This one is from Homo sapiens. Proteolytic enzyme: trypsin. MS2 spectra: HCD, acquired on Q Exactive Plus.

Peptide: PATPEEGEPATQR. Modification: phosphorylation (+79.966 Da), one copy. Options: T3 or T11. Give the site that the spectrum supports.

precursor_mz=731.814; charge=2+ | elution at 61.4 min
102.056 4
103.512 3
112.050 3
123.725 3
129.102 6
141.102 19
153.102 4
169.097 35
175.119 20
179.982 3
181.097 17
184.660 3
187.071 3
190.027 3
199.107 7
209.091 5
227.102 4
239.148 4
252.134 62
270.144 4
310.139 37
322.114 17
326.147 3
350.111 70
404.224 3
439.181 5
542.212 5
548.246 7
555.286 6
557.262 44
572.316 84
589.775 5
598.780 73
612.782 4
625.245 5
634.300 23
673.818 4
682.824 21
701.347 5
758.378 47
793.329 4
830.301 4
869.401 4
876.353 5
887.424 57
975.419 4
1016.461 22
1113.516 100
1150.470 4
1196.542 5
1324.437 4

The modification is on T3: PAT[+79.9663]PEEGEPATQR. Checked against b3 at 350.111, y5 at 572.316 and y10 at 1113.516: T3 fits, no fit for T11.

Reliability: 99%
Marked peaks: 102.056 is E immonium | 141.102 is a2 | 169.097 is b2 | 175.119 is y1 | 187.071 is EG internal | 199.107 is PE-CO internal | 209.091 is PE-H2O internal | 227.102 is PE internal | 252.134 is b3-H3PO4 | 270.144 is PAT internal | 322.114 is a3 | 350.111 is b3 | 404.224 is y3 | 542.212 is PEEGE internal | 555.286 is y5-NH3 | 557.262 is y10^2 | 572.316 is y5 | 598.780 is y11-H3PO4^2 | 634.300 is y12-H3PO4^2 | 682.824 is precursor-H3PO4^2 | 758.378 is y7 | 793.329 is b8-H3PO4 | 887.424 is y8 | 1016.461 is y9 | 1113.516 is y10 | 1196.542 is y11-H3PO4